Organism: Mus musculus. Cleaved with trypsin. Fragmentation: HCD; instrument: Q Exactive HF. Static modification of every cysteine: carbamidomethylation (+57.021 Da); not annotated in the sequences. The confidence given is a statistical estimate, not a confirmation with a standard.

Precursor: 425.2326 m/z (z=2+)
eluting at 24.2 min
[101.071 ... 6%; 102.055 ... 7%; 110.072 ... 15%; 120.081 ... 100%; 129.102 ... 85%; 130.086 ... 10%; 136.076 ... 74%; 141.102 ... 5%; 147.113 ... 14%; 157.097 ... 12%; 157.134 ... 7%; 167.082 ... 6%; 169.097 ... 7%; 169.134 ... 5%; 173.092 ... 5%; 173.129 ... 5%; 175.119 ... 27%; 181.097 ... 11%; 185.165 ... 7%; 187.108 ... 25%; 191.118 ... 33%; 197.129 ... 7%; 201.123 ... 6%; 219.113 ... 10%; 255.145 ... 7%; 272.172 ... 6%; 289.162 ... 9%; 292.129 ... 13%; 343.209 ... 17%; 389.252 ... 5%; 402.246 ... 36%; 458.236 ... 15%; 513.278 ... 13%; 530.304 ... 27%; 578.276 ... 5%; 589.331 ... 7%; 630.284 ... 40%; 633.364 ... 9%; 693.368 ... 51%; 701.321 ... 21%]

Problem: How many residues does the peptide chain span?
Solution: Length: 7 residues.

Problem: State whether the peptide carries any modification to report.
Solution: None.

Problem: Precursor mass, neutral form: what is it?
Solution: Mass (neutral) 848.451 Da, computed as (m/z − 1.00728) × 2.

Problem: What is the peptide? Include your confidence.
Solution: GVYQINR [very high, 99%]

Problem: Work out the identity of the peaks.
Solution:
101.071: imm. Q
129.102: a2
136.076: imm. Y
157.097: b2
175.119: y1
289.162: y2
292.129: int YQ
402.246: y3
513.278: y4-NH3
530.304: y4
693.368: y5

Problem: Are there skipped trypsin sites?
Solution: Zero missed sites.

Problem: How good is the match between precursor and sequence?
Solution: We calculate m/z 425.2325, so the error is +0.2 ppm.